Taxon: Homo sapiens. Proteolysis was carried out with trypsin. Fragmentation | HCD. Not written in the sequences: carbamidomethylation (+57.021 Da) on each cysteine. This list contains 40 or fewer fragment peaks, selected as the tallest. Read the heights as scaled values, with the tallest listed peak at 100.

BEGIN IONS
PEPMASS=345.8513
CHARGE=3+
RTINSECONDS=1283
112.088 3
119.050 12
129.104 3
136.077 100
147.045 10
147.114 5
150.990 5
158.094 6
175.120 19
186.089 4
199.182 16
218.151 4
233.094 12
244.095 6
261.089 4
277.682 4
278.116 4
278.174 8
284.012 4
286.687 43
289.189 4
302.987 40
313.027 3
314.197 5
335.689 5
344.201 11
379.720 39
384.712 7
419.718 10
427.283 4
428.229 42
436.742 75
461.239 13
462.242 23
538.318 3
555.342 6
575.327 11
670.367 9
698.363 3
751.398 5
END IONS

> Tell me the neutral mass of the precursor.
Using (m/z − 1.00728) × 3, the mass is 1034.532 Da.

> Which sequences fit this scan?
YNADQIRR
Posterior probability: 0.99
Close rivals: none found

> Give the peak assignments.
112.088: imm. R-NH3 | 136.077: imm. Y | 158.094: y1-NH3 | 175.120: y1 | 186.089: NA internal | 244.095: DQ internal | 261.089: b2-NH3 | 278.116: b2 | 278.174: y4-NH3^2 | 286.687: y4^2 | 314.197: y2-NH3 | 335.689: y5-NH3^2 | 344.201: y5^2 | 379.720: y6^2 | 427.283: y3-NH3 | 428.229: y7-NH3^2 | 436.742: y7^2 | 555.342: y4-NH3 | 670.367: y5-NH3

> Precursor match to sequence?
By calculation the m/z is 345.8492, which means an error of +6.1 ppm.

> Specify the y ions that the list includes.
y1, y4, y5, y6 and y7.

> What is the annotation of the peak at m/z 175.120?
Ion y1 is the peak at m/z 175.120: the last residue (R), charge 1+.